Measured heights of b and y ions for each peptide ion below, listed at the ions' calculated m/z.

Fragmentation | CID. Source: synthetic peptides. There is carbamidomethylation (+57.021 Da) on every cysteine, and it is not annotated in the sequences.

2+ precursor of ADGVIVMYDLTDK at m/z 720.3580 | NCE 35
244.09, 4.2 = b3 | 262.14, 2.5 = y2 |
343.16, 20.7 = b4 | 363.19, 7.0 = y3 |
443.20, 0.6 = y7++ | 456.25, 23.8 = b5 |
476.27, 5.9 = y4 | 492.74, 0.5 = y8++ |
549.28, 2.1 = y9++ | 555.31, 24.9 = b6 |
591.30, 16.5 = y5 | 598.82, 0.6 = y10++ |
627.33, 5.0 = y11++ | 684.84, 1.2 = y12++ |
686.35, 20.9 = b7 | 754.36, 40.4 = y6 |
849.42, 9.1 = b8 | 885.40, 69.8 = y7 |
964.44, 4.6 = b9 | 984.47, 100.0 = y8 |
1077.53, 7.6 = b10 | 1097.55, 87.1 = y9 |
1178.58, 4.1 = b11 | 1196.62, 1.4 = y10 |
1253.64, 3.2 = y11 | 1293.60, 1.8 = b12 |
1368.67, 0.1 = y12

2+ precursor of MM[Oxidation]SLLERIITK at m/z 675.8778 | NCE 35
248.16, 33.3 = y2 | 279.08, 17.5 = b2 |
361.24, 17.2 = y3 | 366.12, 7.3 = b3 |
380.24, 4.7 = y6++ | 439.22, 18.6 = b7++ |
474.33, 38.7 = y4 | 479.20, 9.6 = b4 |
493.32, 14.1 = y8++ | 495.76, 27.4 = b8++ |
536.84, 10.2 = y9++ | 552.30, 12.6 = b9++ |
592.28, 19.7 = b5 | 602.83, 31.2 = b10++ |
610.36, 25.9 = y10++ | 630.43, 100.0 = y5 |
721.33, 11.8 = b6 | 759.47, 42.7 = y6 |
872.56, 57.4 = y7 | 877.43, 23.4 = b7 |
985.64, 18.8 = y8 | 990.51, 21.4 = b8 |
1072.67, 33.3 = y9 | 1103.60, 90.1 = b9 |
1204.64, 30.5 = b10 | 1219.71, 3.5 = y10

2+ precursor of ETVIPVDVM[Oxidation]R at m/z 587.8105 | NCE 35
175.12, 0.5 = y1 | 231.10, 0.9 = b2 |
318.16, 0.1 = y5++ | 322.15, 0.5 = y2 |
330.17, 12.5 = b3 | 366.69, 8.9 = y6++ |
421.22, 1.2 = y3 | 423.23, 3.5 = y7++ |
443.25, 19.6 = b4 | 472.77, 0.7 = y8++ |
523.29, 0.2 = y9++ | 536.25, 2.8 = y4 |
540.30, 0.3 = b5 | 635.32, 0.9 = y5 |
639.37, 0.6 = b6 | 732.37, 100.0 = y6 |
754.40, 0.5 = b7 | 845.45, 6.7 = y7 |
853.47, 0.2 = b8 | 944.52, 2.2 = y8 |
1000.50, 0.2 = b9 | 1045.57, 0.1 = y9

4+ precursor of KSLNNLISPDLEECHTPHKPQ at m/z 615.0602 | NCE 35
216.13, 0.8 = b2 | 222.13, 0.2 = b4++ |
236.47, 0.2 = y6+++ | 244.13, 2.5 = y2 |
255.15, 0.3 = y4++ | 279.16, 0.9 = b5++ |
282.15, 0.3 = y7+++ | 303.67, 0.5 = y5++ |
329.22, 0.7 = b3 | 335.70, 6.1 = b6++ |
354.20, 0.6 = y6++ | 372.22, 1.4 = y3 |
378.51, 2.4 = y9+++ | 392.24, 3.2 = b7++ |
421.52, 0.7 = y10+++ | 422.72, 0.6 = y7++ |
435.76, 9.8 = b8++ | 443.26, 1.2 = b4 |
459.22, 3.3 = y11+++ | 484.28, 1.4 = b9++ |
497.56, 0.9 = y12+++ | 502.74, 2.1 = y8++ |
509.28, 1.2 = y4 | 529.91, 55.4 = y13+++ |
541.80, 5.6 = b10++ | 557.30, 12.7 = b5 |
567.26, 4.9 = y9++ | 584.29, 2.4 = b15+++ |
596.62, 7.0 = y15+++ | 598.34, 4.4 = b11++ |
606.34, 24.1 = y5 | 617.97, 0.1 = b16+++ |
631.78, 5.3 = y10++ | 634.31, 0.7 = y16+++ |
650.32, 0.4 = b17+++ | 670.39, 25.6 = b6 |
672.33, 2.9 = y17+++ | 688.32, 7.0 = y11++ |
707.38, 1.6 = y6 | 710.34, 1.0 = y18+++ |
727.38, 2.7 = b13++ | 738.70, 3.5 = b19+++ |
745.84, 4.9 = y12++ | 771.05, 4.6 = b20+++ |
777.05, 8.6 = y20+++ | 783.47, 17.2 = b7 |
794.36, 69.4 = y13++ | 807.40, 0.7 = b14++ |
837.88, 100.0 = y14++ | 844.44, 0.7 = y7 |
870.50, 16.2 = b8 | 875.93, 0.7 = b15++ |
894.42, 21.5 = y15++ | 926.45, 0.2 = b16++ |
950.96, 0.4 = y16++ | 967.56, 0.4 = b9 |
1004.47, 0.3 = y8 | 1043.50, 0.5 = b18++ |
1082.58, 2.8 = b10 | 1107.55, 0.1 = b19++ |
1121.55, 0.1 = y19++ | 1133.52, 0.2 = y9 |
1156.08, 0.1 = b20++ | 1195.67, 0.1 = b11 |
1262.56, 0.1 = y10 | 1324.71, 0.1 = b12 |
1375.64, 0.1 = y11 | 1490.67, 0.1 = y12 |
1587.72, 0.1 = y13

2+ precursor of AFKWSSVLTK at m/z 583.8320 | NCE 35
219.11, 2.0 = b2 | 248.16, 4.7 = y2 |
274.18, 0.1 = y5++ | 310.66, 0.1 = b5++ |
347.21, 6.2 = b3 | 354.18, 0.2 = b6++ |
361.24, 3.7 = y3 | 403.71, 0.1 = b7++ |
410.73, 0.1 = y7++ | 460.26, 2.1 = b8++ |
460.31, 2.1 = y4 | 474.78, 60.2 = y8++ |
510.78, 0.6 = b9++ | 533.29, 17.6 = b4 |
547.34, 8.0 = y5 | 548.31, 12.3 = y9++ |
620.32, 3.5 = b5 | 634.38, 38.0 = y6 |
707.35, 0.9 = b6 | 806.42, 2.7 = b7 |
820.46, 100.0 = y7 | 919.50, 5.5 = b8 |
948.55, 14.0 = y8 | 1020.55, 4.2 = b9 |
1095.62, 0.3 = y9

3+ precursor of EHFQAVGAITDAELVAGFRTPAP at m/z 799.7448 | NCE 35
271.16, 0.4 = y5++ | 284.16, 4.6 = y3 |
344.69, 0.6 = y6++ | 373.20, 0.6 = y7++ |
385.19, 9.1 = b7++ | 385.21, 9.1 = y4 |
408.72, 0.4 = y8++ | 458.26, 3.5 = y9++ |
514.80, 0.3 = y10++ | 541.31, 18.5 = y5 |
542.24, 7.2 = b4 | 613.27, 2.9 = b5 |
685.32, 4.7 = b13++ | 688.38, 14.6 = y6 |
712.34, 5.2 = b6 | 722.88, 0.9 = y14++ |
741.86, 30.3 = b14++ | 745.40, 38.1 = y7 |
769.36, 7.0 = b7 | 779.42, 4.1 = y15++ |
791.40, 5.9 = b15++ | 816.44, 15.3 = y8 |
826.92, 30.7 = b16++ | 840.40, 0.6 = b8 |
855.43, 17.4 = b17++ | 915.50, 6.6 = y9 |
928.96, 35.8 = b18++ | 953.48, 0.5 = b9 |
992.53, 0.3 = y20++ | 1007.01, 100.0 = b19++ |
1028.59, 1.0 = y10 | 1057.54, 76.4 = b20++ |
1134.59, 1.5 = y22++ | 1141.58, 46.1 = b22++ |
1157.63, 0.5 = y11 | 1169.56, 0.6 = b11 |
1343.70, 0.5 = y13 | 1369.64, 1.3 = b13 |
1482.72, 0.4 = b14 | 1581.79, 0.3 = b15 |
1856.92, 0.3 = b18

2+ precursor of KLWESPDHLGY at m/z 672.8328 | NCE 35
182.08, 0.1 = y1 | 239.10, 3.7 = y2 |
242.19, 5.2 = b2 | 351.17, 0.4 = y6++ |
352.19, 7.0 = y3 | 371.20, 0.4 = b6++ |
428.27, 7.1 = b3 | 459.20, 0.2 = y8++ |
489.25, 19.6 = y4 | 497.24, 100.0 = b8++ |
552.24, 2.2 = y9++ | 553.79, 80.8 = b9++ |
557.31, 14.9 = b4 | 582.30, 73.4 = b10++ |
604.27, 2.4 = y5 | 608.79, 2.9 = y10++ |
644.34, 14.2 = b5 | 701.33, 24.8 = y6 |
741.39, 1.1 = b6 | 788.36, 41.3 = y7 |
856.42, 24.6 = b7 | 917.40, 14.5 = y8 |
993.48, 43.4 = b8 | 1103.48, 40.1 = y9 |
1106.56, 3.8 = b9 | 1163.58, 1.3 = b10 |
1216.56, 21.5 = y10

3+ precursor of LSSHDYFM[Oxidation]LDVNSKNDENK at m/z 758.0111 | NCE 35
213.11, 0.5 = b4++ | 253.12, 2.3 = y4++ |
261.16, 17.8 = y2 | 288.16, 3.5 = b3 |
310.14, 2.0 = y5++ | 352.16, 1.4 = b6++ |
374.19, 1.1 = y6++ | 390.20, 14.9 = y3 |
425.21, 16.7 = b4 | 474.72, 17.9 = y8++ |
499.21, 20.5 = b8++ | 505.23, 8.4 = y4 |
524.26, 76.9 = y9++ | 540.24, 19.3 = b5 |
555.75, 8.7 = b9++ | 581.77, 29.6 = y10++ |
613.26, 46.0 = b10++ | 619.27, 29.4 = y5 |
638.31, 13.8 = y11++ | 662.80, 93.5 = b11++ |
703.30, 47.5 = b6 | 711.83, 21.3 = y12++ |
719.82, 13.0 = b12++ | 763.34, 6.3 = b13++ |
785.36, 31.0 = y13++ | 827.38, 7.6 = b14++ |
834.40, 48.2 = y7 | 850.37, 23.3 = b7 |
866.90, 32.4 = y14++ | 924.41, 100.0 = y15++ |
948.44, 47.2 = y8 | 992.94, 27.1 = y16++ |
997.41, 54.3 = b8 | 1006.44, 91.0 = b17++ |
1036.45, 43.1 = y17++ | 1047.51, 20.2 = y9 |
1063.46, 61.5 = b18++ | 1110.49, 12.4 = b9 |
1162.53, 25.5 = y10 | 1225.52, 53.4 = b10 |
1275.62, 8.7 = y11 | 1324.59, 12.9 = b11 |
1422.65, 1.4 = y12 | 1438.63, 1.7 = b12 |
1525.66, 2.4 = b13 | 1569.72, 0.4 = y13

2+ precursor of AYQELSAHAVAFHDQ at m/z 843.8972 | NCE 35
235.11, 0.1 = b2 | 262.10, 0.6 = y2 |
363.17, 3.7 = b3 | 394.19, 0.2 = y7++ |
399.16, 27.9 = y3 | 486.23, 1.3 = b9++ |
492.21, 9.8 = b4 | 498.24, 0.9 = y9++ |
535.77, 1.0 = b10++ | 541.75, 0.6 = y10++ |
546.23, 18.4 = y4 | 571.29, 1.8 = b11++ |
598.30, 2.4 = y11++ | 605.29, 7.0 = b5 |
617.27, 44.6 = y5 | 644.82, 6.8 = b12++ |
662.82, 4.0 = y12++ | 692.33, 5.4 = b6 |
713.35, 21.4 = b13++ | 716.34, 14.4 = y6 |
726.85, 11.1 = y13++ | 763.36, 4.0 = b7 |
770.86, 100.0 = b14++ | 787.37, 20.8 = y7 |
808.38, 8.1 = y14++ | 900.42, 19.4 = b8 |
924.43, 29.3 = y8 | 971.46, 31.3 = b9 |
995.47, 23.3 = y9 | 1070.53, 78.6 = b10 |
1082.50, 48.1 = y10 | 1141.56, 47.9 = b11 |
1195.59, 17.7 = y11 | 1288.63, 62.9 = b12 |
1324.63, 9.9 = y12 | 1425.69, 2.4 = b13 |
1452.69, 0.9 = y13 | 1540.72, 0.6 = b14

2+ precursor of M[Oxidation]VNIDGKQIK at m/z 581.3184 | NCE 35
247.11, 26.5 = b2 | 260.20, 7.8 = y2 |
287.19, 0.2 = y5++ | 361.15, 28.7 = b3 |
387.69, 0.7 = b7++ | 388.26, 10.6 = y3 |
401.25, 0.6 = y7++ | 451.72, 4.8 = b8++ |
458.27, 34.6 = y8++ | 474.24, 25.4 = b4 |
507.80, 4.2 = y9++ | 508.27, 8.4 = b9++ |
516.35, 6.1 = y4 | 573.37, 64.2 = y5 |
589.27, 7.0 = b5 | 646.29, 1.9 = b6 |
688.40, 79.2 = y6 | 774.38, 9.1 = b7 |
801.48, 39.7 = y7 | 902.44, 17.0 = b8 |
915.53, 100.0 = y8 | 1014.59, 5.5 = y9 |
1015.52, 31.3 = b9

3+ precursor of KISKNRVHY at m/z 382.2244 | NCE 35
165.11, 9.7 = b3++ | 182.08, 29.2 = y1 |
242.19, 2.5 = b2 | 286.18, 7.2 = b5++ |
319.14, 3.5 = y2 | 329.22, 1.9 = b3 |
344.68, 3.3 = y5++ | 364.23, 13.6 = b6++ |
413.77, 3.9 = b7++ | 418.21, 12.0 = y3 |
452.24, 57.8 = y7++ | 457.31, 2.3 = b4 |
482.30, 96.5 = b8++ | 508.79, 100.0 = y8++ |
571.36, 0.2 = b5 | 574.31, 1.2 = y4 |
688.35, 0.4 = y5 | 826.53, 0.2 = b7 |
903.48, 0.3 = y7

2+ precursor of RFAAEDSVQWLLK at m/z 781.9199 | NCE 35
260.20, 11.1 = y2 | 304.18, 1.3 = b2 |
373.28, 10.6 = y3 | 375.21, 2.4 = b3 |
389.18, 0.7 = b7++ | 393.75, 0.6 = y6++ |
437.26, 0.2 = y7++ | 438.71, 3.6 = b8++ |
446.25, 4.0 = b4 | 494.78, 1.4 = y8++ |
502.74, 4.3 = b9++ | 559.30, 21.4 = y9++ |
559.36, 21.4 = y4 | 575.29, 12.4 = b5 |
594.82, 1.4 = y10++ | 595.78, 59.6 = b10++ |
630.34, 2.9 = y11++ | 652.33, 8.2 = b11++ |
687.42, 8.3 = y5 | 690.32, 77.4 = b6 |
703.87, 0.5 = y12++ | 708.87, 6.5 = b12++ |
777.35, 0.4 = b7 | 786.49, 1.0 = y6 |
873.52, 56.1 = y7 | 876.42, 26.2 = b8 |
988.55, 10.5 = y8 | 1004.48, 100.0 = b9 |
1117.59, 2.2 = y9 | 1188.63, 2.1 = y10 |
1190.56, 48.3 = b10 | 1259.66, 3.4 = y11 |
1303.64, 62.5 = b11 | 1406.73, 5.5 = y12 |
1416.73, 42.0 = b12